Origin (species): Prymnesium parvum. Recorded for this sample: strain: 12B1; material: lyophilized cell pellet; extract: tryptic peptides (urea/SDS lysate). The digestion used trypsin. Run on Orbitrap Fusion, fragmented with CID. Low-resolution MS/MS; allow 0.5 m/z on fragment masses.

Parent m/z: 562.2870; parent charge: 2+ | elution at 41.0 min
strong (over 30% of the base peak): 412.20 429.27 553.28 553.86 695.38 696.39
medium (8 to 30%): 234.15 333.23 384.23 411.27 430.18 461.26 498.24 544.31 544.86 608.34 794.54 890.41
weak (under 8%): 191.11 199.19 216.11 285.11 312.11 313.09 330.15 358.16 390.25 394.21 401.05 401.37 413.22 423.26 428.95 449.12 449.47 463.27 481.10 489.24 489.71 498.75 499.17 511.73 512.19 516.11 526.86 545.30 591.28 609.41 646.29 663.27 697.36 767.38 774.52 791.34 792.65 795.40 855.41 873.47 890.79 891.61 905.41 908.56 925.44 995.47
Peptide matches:
1. AGSNVSFQVSK [0.99]
Calculated monoisotopic mass: 1122.5669 Da; Intensity explained: 67%; Bond coverage: 8 of 10; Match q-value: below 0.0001; Neutral mass: 1122.559 Da; Residues the ladder does not order: A1-G2, S10-K11
Ions assigned:
* 234.15 = y2
* 312.11 = b4-H2O
* 330.15 = b4
* 333.23 = y3
* 411.27 = b5-H2O
* 412.20 = b5-NH3
* 413.22 = b5-NH3+i
* 429.27 = b5
* 430.18 = b5+i
* 461.26 = y4
* 498.24 = b6-H2O or y9^2
* 553.28 = precursor-H2O^2
* 591.28 = y5-NH3
* 608.34 = y5
* 609.41 = y5+i
* 646.29 = b7-NH3
* 663.27 = b7
* 695.38 = y6
* 696.39 = y6+i
* 791.34 = b8
* 794.54 = y7
* 795.40 = y7+i
* 873.47 = b9-NH3
* 890.41 = b9
* 908.56 = y8
* 995.47 = y9